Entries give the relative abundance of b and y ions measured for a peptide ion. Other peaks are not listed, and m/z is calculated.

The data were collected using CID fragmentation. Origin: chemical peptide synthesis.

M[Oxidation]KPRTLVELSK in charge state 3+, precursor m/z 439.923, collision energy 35
147.113 2 y(1)
234.145 2 y(2)
276.138 3 b(2)
347.229 5 y(3)
372.215 3 b(6)(2+)
476.271 2 y(4)
486.271 9 b(8)(2+)
521.816 100 y(9)(2+)
529.292 2 b(4)
542.813 8 b(9)(2+)
575.340 4 y(5)
585.864 9 y(10)(2+)

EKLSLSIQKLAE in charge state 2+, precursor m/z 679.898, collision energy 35
219.098 5 y(2)
258.145 6 b(2)
329.692 3 b(6)(2+)
332.182 4 y(3)
371.229 16 b(3)
458.261 10 b(4)
460.277 15 y(4)
494.787 1 y(9)(2+)
514.311 5 b(9)(2+)
551.329 4 y(10)(2+)
570.853 35 b(10)(2+)
571.345 33 b(5)
588.335 33 y(5)
606.372 100 b(11)(2+)
615.377 32 y(11)(2+)
658.377 18 b(6)
701.419 15 y(6)
771.461 24 b(7)
788.451 44 y(7)
899.520 13 b(8)
901.535 16 y(8)
988.567 30 y(9)
1027.615 12 b(9)
1101.651 26 y(10)
1140.699 11 b(10)
1211.736 5 b(11)

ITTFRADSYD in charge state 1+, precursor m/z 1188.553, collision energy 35
619.356 11 b(5)
690.393 3 b(6)
726.305 3 y(6)
805.420 100 b(7)
873.374 4 y(7)
892.452 12 b(8)
974.421 3 y(8)
1055.516 41 b(9)
1075.469 2 y(9)

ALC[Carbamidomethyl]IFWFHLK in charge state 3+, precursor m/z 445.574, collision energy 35
185.128 6 b(2)
260.197 1 y(2)
345.159 3 b(3)
365.705 2 y(5)(2+)
397.256 1 y(3)
439.240 3 y(6)(2+)
458.243 1 b(4)
495.782 7 y(7)(2+)
544.324 2 y(4)
575.797 100 y(8)(2+)
632.339 7 y(9)(2+)
730.404 2 y(5)
877.472 3 y(6)

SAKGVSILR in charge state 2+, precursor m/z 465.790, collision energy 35
159.076 2 b(2)
175.119 6 y(1)
287.171 4 b(3)
288.203 3 y(2)
344.193 8 b(4)
378.734 15 b(8)(2+)
386.756 95 y(7)(2+)
401.287 4 y(3)
422.274 8 y(8)(2+)
443.261 19 b(5)
488.319 34 y(4)
530.293 2 b(6)
587.388 14 y(5)
643.377 3 b(7)
644.409 100 y(6)
756.461 3 b(8)
772.504 8 y(7)

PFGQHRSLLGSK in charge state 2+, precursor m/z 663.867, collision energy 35
234.145 6 y(2)
245.128 17 b(2)
291.166 36 y(3)
302.150 6 b(3)
362.188 2 b(6)(2+)
404.250 26 y(4)
405.704 8 b(7)(2+)
430.208 11 b(4)
449.267 6 y(8)(2+)
462.246 23 b(8)(2+)
513.296 4 y(9)(2+)
517.334 9 y(5)
518.788 42 b(9)(2+)
541.807 68 y(10)(2+)
547.299 45 b(10)(2+)
567.267 21 b(5)
590.815 100 b(11)(2+)
604.366 23 y(6)
615.341 96 y(11)(2+)
723.369 21 b(6)
760.468 32 y(7)
810.401 9 b(7)
897.526 45 y(8)
923.485 45 b(8)
1025.585 4 y(9)
1036.569 77 b(9)
1082.607 53 y(10)
1093.590 25 b(10)
1180.622 9 b(11)
1229.675 8 y(11)

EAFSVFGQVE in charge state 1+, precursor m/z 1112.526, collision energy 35
348.155 2 b(3)
375.187 1 y(3)
432.209 11 y(4)
534.256 6 b(5)
579.277 36 y(5)
678.346 7 y(6)
681.324 16 b(6)
738.346 4 b(7)
765.378 15 y(7)
866.404 37 b(8)
912.446 10 y(8)
965.473 100 b(9)
983.483 1 y(9)

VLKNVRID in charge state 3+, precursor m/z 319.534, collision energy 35
134.045 2 y(1)
213.160 4 b(2)
247.129 2 y(2)
355.737 8 b(6)(2+)
372.722 40 y(6)(2+)
403.230 4 y(3)
412.279 6 b(7)(2+)
429.264 100 y(7)(2+)
616.341 3 y(5)

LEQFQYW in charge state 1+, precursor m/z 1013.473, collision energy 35
368.160 2 y(2)
371.193 7 b(3)
496.219 2 y(3)
518.261 3 b(4)
643.287 6 y(4)
646.320 29 b(5)
771.346 10 y(5)
809.383 100 b(6)

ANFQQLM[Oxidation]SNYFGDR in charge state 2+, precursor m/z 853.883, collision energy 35
333.156 6 b(3)
347.167 31 y(3)
461.214 19 b(4)
494.236 62 y(4)
559.750 6 y(9)(2+)
589.273 38 b(5)
623.780 12 y(10)(2+)
657.299 44 y(5)
687.809 38 y(11)(2+)
702.357 44 b(6)
761.343 88 y(12)(2+)
771.342 50 y(6)
818.365 50 y(13)(2+)
858.374 19 y(7)
936.424 19 b(8)
1005.409 100 y(8)
1050.467 12 b(9)
1118.494 69 y(9)
1213.531 44 b(10)
1246.552 56 y(10)
1360.599 19 b(11)
1374.611 6 y(11)
1532.647 12 b(13)

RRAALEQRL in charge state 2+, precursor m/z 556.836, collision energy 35
284.688 2 b(5)(2+)
313.210 1 b(2)
349.209 1 b(6)(2+)
413.238 3 b(7)(2+)
416.262 32 y(3)
478.785 38 y(8)(2+)
491.289 100 b(8)(2+)
545.304 1 y(4)
568.368 3 b(5)
697.410 19 b(6)
729.425 2 y(6)
800.462 8 y(7)
825.469 2 b(7)
956.564 2 y(8)

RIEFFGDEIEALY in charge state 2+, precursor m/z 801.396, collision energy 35
295.165 3 y(2)
399.235 1 b(3)
495.245 1 y(4)
546.303 2 b(4)
554.277 2 b(9)(2+)
618.798 9 b(10)(2+)
654.317 37 b(11)(2+)
693.372 2 b(5)
710.859 100 b(12)(2+)
865.420 2 b(7)
994.463 4 b(8)
1056.488 2 y(9)
1107.547 5 b(9)
1236.589 4 b(10)
1307.627 13 b(11)
1420.711 4 b(12)

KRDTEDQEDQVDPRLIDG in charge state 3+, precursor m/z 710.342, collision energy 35
373.177 5 b(6)(2+)
400.230 2 b(3)
437.207 1 b(7)(2+)
501.278 5 b(4)
506.775 2 y(9)(2+)
559.241 20 b(9)(2+)
564.288 1 y(10)(2+)
573.336 1 y(5)
623.271 9 b(10)(2+)
628.810 2 y(11)(2+)
630.321 4 b(5)
670.388 100 y(6)
672.805 28 b(11)(2+)
692.839 16 y(12)(2+)
730.318 61 b(12)(2+)
745.348 15 b(6)
785.415 14 y(7)
856.895 3 b(14)(2+)
865.397 1 y(15)(2+)
873.406 4 b(7)
884.484 8 y(8)
913.437 7 b(15)(2+)
922.911 1 y(16)(2+)
969.979 10 b(16)(2+)
1000.961 2 y(17)(2+)
1002.449 5 b(8)
1012.542 7 y(9)
1117.476 5 b(9)
1127.569 4 y(10)
1459.630 2 b(12)